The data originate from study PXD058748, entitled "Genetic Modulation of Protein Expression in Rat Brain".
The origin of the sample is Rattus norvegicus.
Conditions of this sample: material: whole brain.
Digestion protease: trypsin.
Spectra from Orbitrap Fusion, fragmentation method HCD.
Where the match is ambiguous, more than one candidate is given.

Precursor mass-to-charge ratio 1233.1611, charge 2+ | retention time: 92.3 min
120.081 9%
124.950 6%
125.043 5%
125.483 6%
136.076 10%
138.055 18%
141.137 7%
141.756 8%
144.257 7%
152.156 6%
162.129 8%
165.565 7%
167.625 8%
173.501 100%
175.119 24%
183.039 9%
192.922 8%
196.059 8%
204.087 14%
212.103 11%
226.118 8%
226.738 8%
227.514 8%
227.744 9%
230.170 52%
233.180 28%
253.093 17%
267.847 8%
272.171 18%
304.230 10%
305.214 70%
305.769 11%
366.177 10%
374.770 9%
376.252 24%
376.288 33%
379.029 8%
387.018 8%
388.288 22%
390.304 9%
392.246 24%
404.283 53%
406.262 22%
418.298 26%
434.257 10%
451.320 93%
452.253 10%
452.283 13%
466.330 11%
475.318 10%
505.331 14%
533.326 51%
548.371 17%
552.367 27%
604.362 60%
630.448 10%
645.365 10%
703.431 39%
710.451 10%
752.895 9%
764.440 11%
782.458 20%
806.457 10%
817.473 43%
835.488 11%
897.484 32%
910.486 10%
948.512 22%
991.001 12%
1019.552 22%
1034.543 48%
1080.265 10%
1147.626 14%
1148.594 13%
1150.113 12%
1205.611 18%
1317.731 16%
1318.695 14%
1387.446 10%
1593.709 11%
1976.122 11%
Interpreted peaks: HD internal = 253.093, whole tag = 305.214, IHD internal = 366.177, a(1) = 376.288, b(1) = 404.283, y(1) = 451.320, a(2) = 505.331, b(2) = 533.326, y(2) = 552.367, b(3) = 604.362, b(4) = 703.431, y(4)-H2O = 764.440, y(4) = 782.458, b(5) = 817.473, y(5) = 897.484, b(6) = 948.512, b(7) = 1019.552, y(6) = 1034.543, y(7) = 1147.626, b(8) = 1148.594, b(9) = 1205.611, y(9) = 1317.731, b(10) = 1318.695
Sequence: [+304.2071]-VEAVNMAEGIIHDTETK[+304.2071] - 99%
Modified residues: a TMTpro tag on the N-terminus and a TMTpro tag on K17; Precursor error: -2.1 ppm; Bonds covered: 15 of 16; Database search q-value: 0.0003; From protein: Stress-70 protein, mitochondrial (Hspa9, P48721); Residues: 579-595; Taxon: Rattus norvegicus; Neutral mass: 2464.308 Da